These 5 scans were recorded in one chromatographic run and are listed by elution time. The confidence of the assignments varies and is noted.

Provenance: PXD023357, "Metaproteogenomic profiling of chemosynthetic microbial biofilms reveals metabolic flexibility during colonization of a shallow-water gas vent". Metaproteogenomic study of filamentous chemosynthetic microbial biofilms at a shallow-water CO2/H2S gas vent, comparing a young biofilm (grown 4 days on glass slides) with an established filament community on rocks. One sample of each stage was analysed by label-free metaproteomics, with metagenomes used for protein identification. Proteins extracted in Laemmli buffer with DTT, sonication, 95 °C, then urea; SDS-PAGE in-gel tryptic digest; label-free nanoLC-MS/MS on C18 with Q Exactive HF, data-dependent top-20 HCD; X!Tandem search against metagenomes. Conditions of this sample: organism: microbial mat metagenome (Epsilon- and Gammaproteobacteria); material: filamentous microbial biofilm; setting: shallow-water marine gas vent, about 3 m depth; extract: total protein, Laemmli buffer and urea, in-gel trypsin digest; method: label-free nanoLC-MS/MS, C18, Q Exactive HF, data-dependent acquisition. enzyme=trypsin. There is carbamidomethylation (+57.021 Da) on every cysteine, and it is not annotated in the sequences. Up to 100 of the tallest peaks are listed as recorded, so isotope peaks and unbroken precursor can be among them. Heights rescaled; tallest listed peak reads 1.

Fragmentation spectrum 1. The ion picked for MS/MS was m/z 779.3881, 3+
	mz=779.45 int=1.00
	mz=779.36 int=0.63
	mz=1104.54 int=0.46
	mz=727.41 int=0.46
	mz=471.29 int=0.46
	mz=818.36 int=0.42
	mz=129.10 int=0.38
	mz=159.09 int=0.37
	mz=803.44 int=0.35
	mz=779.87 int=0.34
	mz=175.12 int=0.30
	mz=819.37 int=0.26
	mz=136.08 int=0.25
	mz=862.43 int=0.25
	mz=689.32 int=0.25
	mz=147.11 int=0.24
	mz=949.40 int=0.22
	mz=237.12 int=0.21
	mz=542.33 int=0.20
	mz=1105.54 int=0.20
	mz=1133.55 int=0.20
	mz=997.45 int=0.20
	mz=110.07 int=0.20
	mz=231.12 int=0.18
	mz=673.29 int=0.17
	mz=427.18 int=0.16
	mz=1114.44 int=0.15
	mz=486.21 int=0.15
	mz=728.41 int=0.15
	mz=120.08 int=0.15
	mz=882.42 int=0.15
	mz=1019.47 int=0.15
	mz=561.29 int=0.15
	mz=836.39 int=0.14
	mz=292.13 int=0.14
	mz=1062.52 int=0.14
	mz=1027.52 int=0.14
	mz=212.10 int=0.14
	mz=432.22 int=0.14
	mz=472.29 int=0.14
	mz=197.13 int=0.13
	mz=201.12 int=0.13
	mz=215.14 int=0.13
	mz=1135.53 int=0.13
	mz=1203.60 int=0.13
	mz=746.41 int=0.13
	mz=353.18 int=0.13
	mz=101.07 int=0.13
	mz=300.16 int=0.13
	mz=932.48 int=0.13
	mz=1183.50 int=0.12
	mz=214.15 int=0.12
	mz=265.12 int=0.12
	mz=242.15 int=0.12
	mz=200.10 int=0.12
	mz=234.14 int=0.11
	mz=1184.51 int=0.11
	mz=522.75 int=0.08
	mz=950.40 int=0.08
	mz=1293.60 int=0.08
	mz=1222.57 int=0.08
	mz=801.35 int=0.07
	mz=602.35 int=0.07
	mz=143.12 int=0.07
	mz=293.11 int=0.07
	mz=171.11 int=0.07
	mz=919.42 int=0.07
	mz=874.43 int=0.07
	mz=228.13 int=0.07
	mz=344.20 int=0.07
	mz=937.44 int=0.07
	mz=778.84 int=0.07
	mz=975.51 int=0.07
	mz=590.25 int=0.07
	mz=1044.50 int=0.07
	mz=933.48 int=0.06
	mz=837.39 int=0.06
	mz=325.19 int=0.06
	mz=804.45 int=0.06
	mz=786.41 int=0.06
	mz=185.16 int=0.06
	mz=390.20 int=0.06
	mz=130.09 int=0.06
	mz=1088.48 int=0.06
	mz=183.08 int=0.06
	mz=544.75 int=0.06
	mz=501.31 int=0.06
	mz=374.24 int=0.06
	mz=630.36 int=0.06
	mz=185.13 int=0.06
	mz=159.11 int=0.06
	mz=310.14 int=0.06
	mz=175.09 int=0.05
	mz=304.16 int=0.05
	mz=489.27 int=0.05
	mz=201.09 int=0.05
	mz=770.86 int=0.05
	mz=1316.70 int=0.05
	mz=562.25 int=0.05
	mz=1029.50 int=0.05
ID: unknown
Measured neutral mass: 2335.142 Da

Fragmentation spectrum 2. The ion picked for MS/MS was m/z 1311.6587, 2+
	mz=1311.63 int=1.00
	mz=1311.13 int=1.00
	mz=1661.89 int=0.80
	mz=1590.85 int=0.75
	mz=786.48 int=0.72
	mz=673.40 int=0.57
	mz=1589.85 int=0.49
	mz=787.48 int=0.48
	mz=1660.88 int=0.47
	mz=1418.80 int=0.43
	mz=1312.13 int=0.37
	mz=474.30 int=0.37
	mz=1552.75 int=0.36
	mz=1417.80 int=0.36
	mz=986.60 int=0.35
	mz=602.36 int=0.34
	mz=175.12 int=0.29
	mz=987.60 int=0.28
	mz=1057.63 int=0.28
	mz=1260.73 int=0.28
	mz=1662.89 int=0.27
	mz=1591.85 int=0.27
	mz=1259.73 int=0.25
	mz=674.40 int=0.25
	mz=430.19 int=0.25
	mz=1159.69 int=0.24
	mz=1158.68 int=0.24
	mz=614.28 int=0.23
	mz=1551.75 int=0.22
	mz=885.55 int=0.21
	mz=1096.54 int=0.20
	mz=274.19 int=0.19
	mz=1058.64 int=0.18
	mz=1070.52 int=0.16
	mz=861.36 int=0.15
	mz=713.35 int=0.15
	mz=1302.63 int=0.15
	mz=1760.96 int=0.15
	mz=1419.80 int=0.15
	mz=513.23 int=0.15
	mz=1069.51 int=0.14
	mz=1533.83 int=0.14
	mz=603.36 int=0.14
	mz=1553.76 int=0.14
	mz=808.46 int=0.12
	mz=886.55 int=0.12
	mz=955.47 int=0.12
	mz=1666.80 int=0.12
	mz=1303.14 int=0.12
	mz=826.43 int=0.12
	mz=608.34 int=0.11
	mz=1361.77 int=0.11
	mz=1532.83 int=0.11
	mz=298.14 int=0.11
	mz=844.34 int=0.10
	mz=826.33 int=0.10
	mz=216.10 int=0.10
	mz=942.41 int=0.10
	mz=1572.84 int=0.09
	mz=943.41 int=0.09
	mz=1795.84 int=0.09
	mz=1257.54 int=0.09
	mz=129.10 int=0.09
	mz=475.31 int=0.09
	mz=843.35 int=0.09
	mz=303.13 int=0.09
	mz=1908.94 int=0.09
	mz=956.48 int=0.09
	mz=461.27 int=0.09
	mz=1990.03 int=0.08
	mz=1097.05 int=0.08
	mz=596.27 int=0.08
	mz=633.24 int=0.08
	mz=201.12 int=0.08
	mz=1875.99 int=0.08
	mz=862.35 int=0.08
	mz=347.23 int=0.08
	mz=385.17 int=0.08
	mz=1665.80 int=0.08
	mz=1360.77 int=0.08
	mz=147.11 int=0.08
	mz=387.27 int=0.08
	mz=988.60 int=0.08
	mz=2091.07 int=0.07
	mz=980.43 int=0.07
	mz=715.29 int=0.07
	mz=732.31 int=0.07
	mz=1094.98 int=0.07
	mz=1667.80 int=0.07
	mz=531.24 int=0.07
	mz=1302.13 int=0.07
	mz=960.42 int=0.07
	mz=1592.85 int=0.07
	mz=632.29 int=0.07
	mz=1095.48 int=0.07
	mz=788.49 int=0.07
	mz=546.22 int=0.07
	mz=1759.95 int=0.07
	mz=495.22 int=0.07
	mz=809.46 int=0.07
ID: EVSSQTNDVAGDGTTTATVLAQSIVR via the M+2 peak (confidence 99%)
Modifications: none; Calculated monoisotopic mass: 2619.2988 Da; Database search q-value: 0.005; Measured neutral mass: 2621.303 Da (M+2 peak); Residues the ladder does not order: E1-Q5, N7-D8
Fragment assignments:
- y1, 175.12
- y2, 274.19
- y3, 387.27
- y4, 474.30
- y5, 602.36
- y6, 673.40
- y7, 786.48
- y8, 885.55
- y9, 986.60
- y10, 1057.63
- y11, 1158.68
- y12, 1259.73
- y13, 1360.77
- y14, 1417.80
- y15, 1532.83
- y16, 1589.85
- y17, 1660.88
- y18, 1759.95
- b5, 531.24
- b6, 632.29
- b8, 861.36
- b9, 960.42
- b3-H2O, 298.14
- b4-H2O, 385.17
- b5-H2O, 513.23
- b6-H2O, 614.28
- b8-H2O, 843.35
- b8-NH3, 844.34
- b9-H2O, 942.41
- a2, 201.12
- p-NH3++, 1302.13
- SQ internal, 216.10
- SSQ internal, 303.13
- TNDV internal, 430.19
- y4 isotope, 475.31
- y5 isotope, 603.36
- y6 isotope, 674.40
- y7 isotope, 787.48
- y7 2nd isotope, 788.49
- b8 isotope, 862.35
- y8 isotope, 886.55
- y9 isotope, 987.60
- y9 2nd isotope, 988.60
- y10 isotope, 1058.64
- y11 isotope, 1159.69
- y12 isotope, 1260.73
- p-NH3++ isotope, 1302.63
- p-NH3++ 2nd isotope, 1303.14
- y13 isotope, 1361.77
- y14 isotope, 1418.80
- y14 2nd isotope, 1419.80
- y15 isotope, 1533.83
- y16 isotope, 1590.85
- y16 2nd isotope, 1591.85
- y16 3rd isotope, 1592.85
- y17 isotope, 1661.89
- y17 2nd isotope, 1662.89
- y18 isotope, 1760.96

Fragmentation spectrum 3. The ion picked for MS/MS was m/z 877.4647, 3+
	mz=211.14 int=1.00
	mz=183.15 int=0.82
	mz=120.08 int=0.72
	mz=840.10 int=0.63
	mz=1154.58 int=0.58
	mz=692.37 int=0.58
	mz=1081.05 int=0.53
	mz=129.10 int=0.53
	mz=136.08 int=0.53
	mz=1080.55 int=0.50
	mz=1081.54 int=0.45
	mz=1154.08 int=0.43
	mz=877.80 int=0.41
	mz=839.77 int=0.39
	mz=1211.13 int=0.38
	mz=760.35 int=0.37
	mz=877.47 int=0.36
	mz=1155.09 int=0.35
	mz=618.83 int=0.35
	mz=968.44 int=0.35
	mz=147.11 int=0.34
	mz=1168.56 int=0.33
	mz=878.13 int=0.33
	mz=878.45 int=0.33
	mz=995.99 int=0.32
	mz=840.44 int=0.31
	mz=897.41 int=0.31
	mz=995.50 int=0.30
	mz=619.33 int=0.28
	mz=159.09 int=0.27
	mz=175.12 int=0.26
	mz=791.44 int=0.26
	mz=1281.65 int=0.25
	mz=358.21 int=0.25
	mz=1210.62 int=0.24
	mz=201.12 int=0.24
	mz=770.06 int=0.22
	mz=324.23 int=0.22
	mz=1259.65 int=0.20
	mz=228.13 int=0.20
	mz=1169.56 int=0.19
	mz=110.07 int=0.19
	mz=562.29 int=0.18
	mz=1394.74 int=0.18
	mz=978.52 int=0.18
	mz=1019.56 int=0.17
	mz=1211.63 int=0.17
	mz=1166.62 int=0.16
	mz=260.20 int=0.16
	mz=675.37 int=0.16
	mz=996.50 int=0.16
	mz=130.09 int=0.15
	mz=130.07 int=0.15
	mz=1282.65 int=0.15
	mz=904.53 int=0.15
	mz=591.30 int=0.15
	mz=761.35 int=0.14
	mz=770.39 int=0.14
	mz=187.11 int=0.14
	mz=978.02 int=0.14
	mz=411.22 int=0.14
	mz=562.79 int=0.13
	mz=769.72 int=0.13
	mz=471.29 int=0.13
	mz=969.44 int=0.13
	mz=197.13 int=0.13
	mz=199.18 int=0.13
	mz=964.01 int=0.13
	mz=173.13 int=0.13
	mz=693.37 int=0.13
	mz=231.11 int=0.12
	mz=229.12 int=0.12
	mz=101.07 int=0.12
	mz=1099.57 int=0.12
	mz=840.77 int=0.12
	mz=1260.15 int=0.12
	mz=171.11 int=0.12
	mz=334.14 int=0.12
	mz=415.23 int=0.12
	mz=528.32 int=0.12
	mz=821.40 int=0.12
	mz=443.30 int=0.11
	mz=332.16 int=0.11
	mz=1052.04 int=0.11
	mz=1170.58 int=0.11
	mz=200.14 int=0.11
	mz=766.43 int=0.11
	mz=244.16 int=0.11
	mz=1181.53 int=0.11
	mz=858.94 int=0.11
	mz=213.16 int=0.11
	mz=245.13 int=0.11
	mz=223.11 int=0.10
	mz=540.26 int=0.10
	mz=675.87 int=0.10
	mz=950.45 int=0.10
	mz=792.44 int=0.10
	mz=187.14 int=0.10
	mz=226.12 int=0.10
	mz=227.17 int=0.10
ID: unassigned
Measured neutral mass: 2629.372 Da

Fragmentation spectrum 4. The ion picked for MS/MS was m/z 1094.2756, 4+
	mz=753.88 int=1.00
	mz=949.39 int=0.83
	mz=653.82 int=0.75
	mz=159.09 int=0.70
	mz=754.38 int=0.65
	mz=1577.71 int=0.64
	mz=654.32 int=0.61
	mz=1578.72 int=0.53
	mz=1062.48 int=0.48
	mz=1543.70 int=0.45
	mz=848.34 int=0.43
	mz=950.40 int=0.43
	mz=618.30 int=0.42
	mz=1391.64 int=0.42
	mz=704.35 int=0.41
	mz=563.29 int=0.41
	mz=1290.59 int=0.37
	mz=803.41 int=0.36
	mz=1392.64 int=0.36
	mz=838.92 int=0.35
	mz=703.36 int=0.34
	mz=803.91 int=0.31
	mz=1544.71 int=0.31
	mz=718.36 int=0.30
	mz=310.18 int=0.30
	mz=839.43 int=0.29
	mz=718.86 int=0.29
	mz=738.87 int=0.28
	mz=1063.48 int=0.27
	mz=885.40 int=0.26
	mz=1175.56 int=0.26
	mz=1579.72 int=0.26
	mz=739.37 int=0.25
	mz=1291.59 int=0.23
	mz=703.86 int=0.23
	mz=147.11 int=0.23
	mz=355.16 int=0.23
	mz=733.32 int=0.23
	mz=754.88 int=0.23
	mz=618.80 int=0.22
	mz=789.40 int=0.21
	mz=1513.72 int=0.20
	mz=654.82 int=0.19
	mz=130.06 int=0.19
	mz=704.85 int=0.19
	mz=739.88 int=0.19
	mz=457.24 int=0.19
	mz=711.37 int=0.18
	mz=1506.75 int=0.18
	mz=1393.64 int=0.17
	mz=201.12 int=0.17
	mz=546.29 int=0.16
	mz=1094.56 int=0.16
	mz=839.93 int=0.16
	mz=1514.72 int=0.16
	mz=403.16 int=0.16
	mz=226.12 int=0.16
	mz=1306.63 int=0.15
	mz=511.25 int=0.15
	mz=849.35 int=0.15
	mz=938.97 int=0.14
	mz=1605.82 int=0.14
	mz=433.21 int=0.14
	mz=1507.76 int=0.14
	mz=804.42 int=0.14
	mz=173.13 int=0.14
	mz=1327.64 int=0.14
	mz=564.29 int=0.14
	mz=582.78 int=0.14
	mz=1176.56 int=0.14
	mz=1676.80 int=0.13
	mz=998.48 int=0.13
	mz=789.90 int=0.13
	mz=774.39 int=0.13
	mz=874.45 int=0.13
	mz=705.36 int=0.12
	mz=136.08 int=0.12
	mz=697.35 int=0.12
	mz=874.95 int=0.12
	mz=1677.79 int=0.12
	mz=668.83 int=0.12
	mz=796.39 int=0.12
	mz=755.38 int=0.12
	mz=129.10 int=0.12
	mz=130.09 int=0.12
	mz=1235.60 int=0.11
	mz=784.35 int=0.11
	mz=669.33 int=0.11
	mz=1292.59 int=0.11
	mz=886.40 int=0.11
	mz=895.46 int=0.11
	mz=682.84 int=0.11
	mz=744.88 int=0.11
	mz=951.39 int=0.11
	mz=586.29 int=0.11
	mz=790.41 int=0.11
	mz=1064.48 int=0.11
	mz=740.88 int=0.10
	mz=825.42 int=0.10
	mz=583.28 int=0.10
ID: VVP(ox)QDGVPREEAAAAVAAESSTGTWTTVWTDLLTDM(ox)EFYK (confidence 70%) or other (confidence 30%)
Measured neutral mass: 4373.073 Da
Fragment assignments:
- y1, 147.11
- y2, 310.18
- y3, 457.24
- y4, 586.29
- y5, 733.32
- y6, 848.34
- y7, 949.39
- y8, 1062.48
- y9, 1175.56
- y10, 1290.59
- y11, 1391.64
- y12, 1577.71
- y13, 1676.80
- b7, 711.37
- b13++, 682.84
- b14++, 718.36
- b15, 1506.75
- b15++, 753.88
- b16, 1605.82
- b16++, 803.41
- b17++, 838.92
- b18++, 874.45
- b19++, 938.97
- y1-H2O, 129.10
- y1-NH3, 130.09
- y5-CH4SO, 669.33
- y6-CH4SO, 784.35
- y7-CH4SO, 885.40
- y8-CH4SO, 998.48
- y11-CH4SO, 1327.64
- y12-CH4SO, 1513.72
- b15-H2O++, 744.88
- TV-CO internal, 173.13
- TV internal, 201.12
- WTD internal, 403.16
- PREEA internal, 583.28
- PREEAA internal, 654.32
- Y immonium, 136.08
- W immonium, 159.09
- b14++ isotope, 718.86
- b15++ isotope, 754.38
- b15++ 2nd isotope, 754.88
- b15++ 3rd isotope, 755.38
- b16++ isotope, 803.91
- b16++ 2nd isotope, 804.42
- b17++ isotope, 839.43
- b17++ 2nd isotope, 839.93
- y6 isotope, 849.35
- b18++ isotope, 874.95
- y7-CH4SO isotope, 886.40
- y7 isotope, 950.40
- y7 2nd isotope, 951.39
- y8 isotope, 1063.48
- y8 2nd isotope, 1064.48
- y9 isotope, 1176.56
- y10 isotope, 1291.59
- y10 2nd isotope, 1292.59
- y11 isotope, 1392.64
- y11 2nd isotope, 1393.64
- b15 isotope, 1507.76
- y12-CH4SO isotope, 1514.72
- y12 isotope, 1578.72
- y12 2nd isotope, 1579.72
- y13 isotope, 1677.79

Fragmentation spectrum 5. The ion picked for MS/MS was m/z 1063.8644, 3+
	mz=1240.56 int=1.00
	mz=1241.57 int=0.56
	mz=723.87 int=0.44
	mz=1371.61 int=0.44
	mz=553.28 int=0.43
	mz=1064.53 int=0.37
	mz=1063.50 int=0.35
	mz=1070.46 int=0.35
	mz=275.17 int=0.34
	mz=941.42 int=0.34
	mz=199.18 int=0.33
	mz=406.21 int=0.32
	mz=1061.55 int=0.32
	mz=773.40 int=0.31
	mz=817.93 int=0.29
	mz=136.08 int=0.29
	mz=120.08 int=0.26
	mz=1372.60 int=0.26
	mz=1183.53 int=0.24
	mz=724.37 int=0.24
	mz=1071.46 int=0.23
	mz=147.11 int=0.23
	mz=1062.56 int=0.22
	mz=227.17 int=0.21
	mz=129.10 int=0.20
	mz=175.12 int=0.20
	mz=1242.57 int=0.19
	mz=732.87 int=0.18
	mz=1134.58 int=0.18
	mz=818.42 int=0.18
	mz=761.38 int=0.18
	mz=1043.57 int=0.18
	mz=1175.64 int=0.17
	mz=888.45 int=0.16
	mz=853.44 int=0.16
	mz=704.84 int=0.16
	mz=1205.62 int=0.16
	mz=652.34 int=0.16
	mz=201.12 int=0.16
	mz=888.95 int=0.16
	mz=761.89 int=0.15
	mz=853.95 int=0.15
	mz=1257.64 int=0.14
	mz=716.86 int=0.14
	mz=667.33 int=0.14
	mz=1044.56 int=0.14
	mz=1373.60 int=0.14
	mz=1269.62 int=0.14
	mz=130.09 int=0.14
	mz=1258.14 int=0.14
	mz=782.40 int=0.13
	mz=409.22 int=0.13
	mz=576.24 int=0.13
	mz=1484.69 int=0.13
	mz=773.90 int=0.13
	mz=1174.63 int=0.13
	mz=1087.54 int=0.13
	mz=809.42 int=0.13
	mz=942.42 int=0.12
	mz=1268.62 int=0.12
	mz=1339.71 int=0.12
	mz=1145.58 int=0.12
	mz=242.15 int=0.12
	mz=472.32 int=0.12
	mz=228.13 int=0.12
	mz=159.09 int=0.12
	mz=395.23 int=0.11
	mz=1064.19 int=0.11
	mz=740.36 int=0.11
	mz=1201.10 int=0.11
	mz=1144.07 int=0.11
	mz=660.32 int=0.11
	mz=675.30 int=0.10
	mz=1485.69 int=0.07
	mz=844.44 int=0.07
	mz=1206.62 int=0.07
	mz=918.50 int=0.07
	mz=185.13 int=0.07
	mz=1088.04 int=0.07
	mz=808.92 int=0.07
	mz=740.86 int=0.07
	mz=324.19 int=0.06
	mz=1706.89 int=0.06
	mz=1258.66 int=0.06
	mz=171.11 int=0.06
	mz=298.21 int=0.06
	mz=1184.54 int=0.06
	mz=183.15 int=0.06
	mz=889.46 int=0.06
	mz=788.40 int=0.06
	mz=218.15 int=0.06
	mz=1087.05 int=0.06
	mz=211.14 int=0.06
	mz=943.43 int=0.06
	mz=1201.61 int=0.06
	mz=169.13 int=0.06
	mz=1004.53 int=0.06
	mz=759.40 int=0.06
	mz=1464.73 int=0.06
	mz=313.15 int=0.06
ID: IIAETGAGQHGVASATVAALMGLECEVFMGAK (confidence 99%)
Modifications: only the fixed ones; Calculated monoisotopic mass: 3188.5668 Da; Precursor error: +1.4 ppm; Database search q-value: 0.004; Measured neutral mass: 3188.571 Da; Residues the ladder does not order: E4-V12, S14-T16, C25-E26
Fragment assignments:
- y1, 147.11
- y2, 218.15
- y3, 275.17
- y4, 406.21
- y5, 553.28
- y6, 652.34
- y8, 941.42
- y9, 1070.46
- y10, 1183.53
- y11, 1240.56
- y12, 1371.61
- y13, 1484.69
- b2, 227.17
- b3, 298.21
- b12, 1134.58
- b13, 1205.62
- b16, 1464.73
- b16++, 732.87
- b17++, 782.40
- b18++, 817.93
- b19++, 853.44
- b26++, 1269.62
- y1-H2O, 129.10
- y1-NH3, 130.09
- y2-NH3, 201.12
- b16-H2O++, 723.87
- b17-H2O++, 773.40
- b18-H2O++, 808.92
- b18-NH3++, 809.42
- b19-H2O++, 844.44
- a2, 199.18
- VA internal, 171.11
- IA internal, 185.13
- GVA internal, 228.13
- VAA internal, 242.15
- F immonium, 120.08
- b16-H2O++ isotope, 724.37
- b17-H2O++ isotope, 773.90
- b18++ isotope, 818.42
- b19++ isotope, 853.95
- y8 isotope, 942.42
- y8 2nd isotope, 943.43
- y9 isotope, 1071.46
- y10 isotope, 1184.54
- b13 isotope, 1206.62
- y11 isotope, 1241.57
- y11 2nd isotope, 1242.57
- y12 isotope, 1372.60
- y12 2nd isotope, 1373.60
- y13 isotope, 1485.69